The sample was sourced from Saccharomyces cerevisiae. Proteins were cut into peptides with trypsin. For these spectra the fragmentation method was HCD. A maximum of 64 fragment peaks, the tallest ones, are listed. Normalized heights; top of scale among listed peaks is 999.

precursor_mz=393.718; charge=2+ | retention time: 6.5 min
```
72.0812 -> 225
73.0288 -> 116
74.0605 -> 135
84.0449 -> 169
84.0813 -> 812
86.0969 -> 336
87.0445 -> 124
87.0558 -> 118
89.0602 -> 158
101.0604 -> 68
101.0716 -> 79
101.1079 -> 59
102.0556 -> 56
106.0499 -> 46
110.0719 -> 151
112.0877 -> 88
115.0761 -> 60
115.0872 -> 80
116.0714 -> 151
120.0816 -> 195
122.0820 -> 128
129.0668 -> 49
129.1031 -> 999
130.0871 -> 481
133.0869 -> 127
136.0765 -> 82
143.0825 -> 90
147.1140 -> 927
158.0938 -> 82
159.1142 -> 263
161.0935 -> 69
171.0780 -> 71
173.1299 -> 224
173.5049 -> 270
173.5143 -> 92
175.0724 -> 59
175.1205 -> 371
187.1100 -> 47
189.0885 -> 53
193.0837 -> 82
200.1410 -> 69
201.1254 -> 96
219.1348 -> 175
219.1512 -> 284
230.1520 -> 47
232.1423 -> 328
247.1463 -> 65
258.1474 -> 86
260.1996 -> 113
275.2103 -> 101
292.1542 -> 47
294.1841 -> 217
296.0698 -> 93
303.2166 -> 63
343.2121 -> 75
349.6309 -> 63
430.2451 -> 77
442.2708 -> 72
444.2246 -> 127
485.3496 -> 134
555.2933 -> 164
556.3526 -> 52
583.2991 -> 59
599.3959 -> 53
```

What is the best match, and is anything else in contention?
SVRPDGR (0.90)

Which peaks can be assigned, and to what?
  175.1205 y1
  232.1423 y2
  444.2246 y4
  187.1100 b2
  343.2121 b3
  555.2933 b5
  158.0938 y1-NH3
  583.2991 y5-NH3
  292.1542 y5-NH3 2+
  159.1142 a2
  72.0812 Imm-V
  112.0877 Imm-R-NH3

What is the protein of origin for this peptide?
N-terminal acetyltransferase B complex catalytic subunit NAT3 (NAT3, Q06504), residues 178 to 184.

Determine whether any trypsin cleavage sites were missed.
It has none.